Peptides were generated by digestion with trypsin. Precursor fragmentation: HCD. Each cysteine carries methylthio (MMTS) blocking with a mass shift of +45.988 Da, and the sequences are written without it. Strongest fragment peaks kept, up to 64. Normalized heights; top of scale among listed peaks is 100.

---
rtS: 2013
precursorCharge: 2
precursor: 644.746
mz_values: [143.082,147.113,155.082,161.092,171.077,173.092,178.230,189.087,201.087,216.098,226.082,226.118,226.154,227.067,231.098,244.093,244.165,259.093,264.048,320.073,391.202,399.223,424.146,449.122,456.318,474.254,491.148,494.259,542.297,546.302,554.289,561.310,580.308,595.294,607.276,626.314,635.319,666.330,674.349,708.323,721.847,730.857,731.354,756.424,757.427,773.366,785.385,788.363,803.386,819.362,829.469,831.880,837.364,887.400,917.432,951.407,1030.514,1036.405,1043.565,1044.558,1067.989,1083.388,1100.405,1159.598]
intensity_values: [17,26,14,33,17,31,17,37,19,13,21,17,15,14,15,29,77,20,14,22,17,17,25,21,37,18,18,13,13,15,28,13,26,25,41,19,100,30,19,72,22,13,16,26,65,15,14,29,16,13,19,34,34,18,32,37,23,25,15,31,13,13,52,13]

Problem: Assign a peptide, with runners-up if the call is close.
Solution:
  STCNETSEM[+15.9949]PK (almost certain, 99%)

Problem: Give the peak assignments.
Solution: [(244.165, "y2"), (708.323, "y6"), (1100.405, "y9"), (607.276, "y5"), (951.407, "y8"), (189.087, "b2"), (837.364, "y7"), (161.092, "a2"), (147.113, "y1"), (1036.405, "y9-CH4SO"), (320.073, "b3-H2O"), (391.202, "y3"), (171.077, "b2-H2O"), (226.154, "y2-H2O"), (773.366, "y7-CH4SO"), (1083.388, "y9-NH3"), (819.362, "y7-H2O")]